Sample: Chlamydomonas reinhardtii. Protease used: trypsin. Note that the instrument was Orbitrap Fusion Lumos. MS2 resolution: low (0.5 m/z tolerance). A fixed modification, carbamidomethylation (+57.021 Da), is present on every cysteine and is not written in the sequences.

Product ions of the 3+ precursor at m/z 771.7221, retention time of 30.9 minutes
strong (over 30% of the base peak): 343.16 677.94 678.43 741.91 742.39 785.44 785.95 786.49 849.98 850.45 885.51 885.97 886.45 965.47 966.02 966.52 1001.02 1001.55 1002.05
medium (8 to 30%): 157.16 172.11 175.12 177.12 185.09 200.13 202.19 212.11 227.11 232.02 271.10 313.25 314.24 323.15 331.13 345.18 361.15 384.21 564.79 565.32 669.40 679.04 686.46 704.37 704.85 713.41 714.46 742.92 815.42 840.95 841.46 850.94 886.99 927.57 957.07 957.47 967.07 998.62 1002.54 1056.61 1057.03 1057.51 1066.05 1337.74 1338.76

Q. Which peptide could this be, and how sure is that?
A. LAQACAESGAPEIAEELLERR
Match probability: 99%

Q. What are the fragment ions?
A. 175.12: y1 | 185.09: b2 | 313.25: b3 or y2-H2O | 331.13: y2 | 384.21: b4 | 564.79: y9^2 | 677.94: y11^2 | 686.46: y5 | 713.41: y12^2 | 742.39: y13^2 | 785.44: y14^2 | 815.42: y6 | 840.95: y15-H2O^2 | 849.98: y15^2 | 885.51: y16^2 | 927.57: b18^2 or y7-NH3 | 965.47: y17^2 | 998.62: y8-NH3 | 1001.02: y18^2 | 1337.74: y11-NH3 | 1338.76: y11-NH3 13C

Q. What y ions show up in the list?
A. y1, y2, y5, y6, y9, y11, y12, y13, y14, y15, y16, y17 and y18.

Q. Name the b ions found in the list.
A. b2 and b4.

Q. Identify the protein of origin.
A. Uncharacterized protein (CHLRE_07g350950v5, A0A2K3DLC4), residues 175 to 195.

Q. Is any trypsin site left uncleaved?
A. 1 skipped, after R20.